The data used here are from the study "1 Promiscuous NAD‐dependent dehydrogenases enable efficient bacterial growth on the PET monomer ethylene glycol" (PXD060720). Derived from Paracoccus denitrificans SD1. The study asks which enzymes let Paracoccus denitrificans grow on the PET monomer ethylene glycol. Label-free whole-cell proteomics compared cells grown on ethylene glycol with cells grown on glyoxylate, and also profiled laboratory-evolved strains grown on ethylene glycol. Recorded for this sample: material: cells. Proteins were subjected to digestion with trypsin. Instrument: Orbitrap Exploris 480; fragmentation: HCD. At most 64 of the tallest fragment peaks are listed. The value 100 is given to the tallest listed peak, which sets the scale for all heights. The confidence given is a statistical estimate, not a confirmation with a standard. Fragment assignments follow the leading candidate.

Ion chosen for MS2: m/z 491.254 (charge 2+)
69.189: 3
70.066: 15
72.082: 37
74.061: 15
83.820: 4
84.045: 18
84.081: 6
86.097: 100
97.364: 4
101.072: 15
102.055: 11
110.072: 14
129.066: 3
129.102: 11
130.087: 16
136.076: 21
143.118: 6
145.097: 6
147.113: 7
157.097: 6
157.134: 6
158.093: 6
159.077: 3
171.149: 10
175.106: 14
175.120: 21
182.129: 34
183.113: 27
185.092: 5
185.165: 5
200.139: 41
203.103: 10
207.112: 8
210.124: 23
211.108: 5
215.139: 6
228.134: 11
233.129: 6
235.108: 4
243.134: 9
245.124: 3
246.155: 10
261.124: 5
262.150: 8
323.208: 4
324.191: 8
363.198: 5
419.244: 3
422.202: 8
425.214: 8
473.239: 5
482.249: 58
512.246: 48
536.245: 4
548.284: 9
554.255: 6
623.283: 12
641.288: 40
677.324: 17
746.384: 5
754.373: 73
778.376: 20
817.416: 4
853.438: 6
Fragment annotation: Imm-V at 72.082, Imm-E-H2O at 84.045, Imm-L/I at 86.097, a1 at 101.072, Imm-E at 102.055, Imm-Y at 136.076, y1-NH3 at 158.093, y1 at 175.120, a2 at 200.139, b2-H2O at 210.124, b2-NH3 at 211.108, int. LE-CO at 215.139, b2 at 228.134, int. LE at 243.134, y2-NH3 at 245.124, y2 at 262.150, b3-H2O at 323.208, b3-NH3 at 324.191, y3 at 425.214, p-H2O++ at 482.249, y4 at 512.246, y5-H2O at 623.283, y5 at 641.288, y6 at 754.373, y7 at 853.438
Suggested sequence: QVLESYSR [99%]
Modified residues: none; Chemical formula: C42H68N12O15; Calculated monoisotopic mass: 980.4927 Da; Share of listed intensity explained: 63%; Bond coverage: 7 of 7; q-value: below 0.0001; Organism: Paracoccus denitrificans; Neutral mass: 980.493 Da; Order taken from the database: none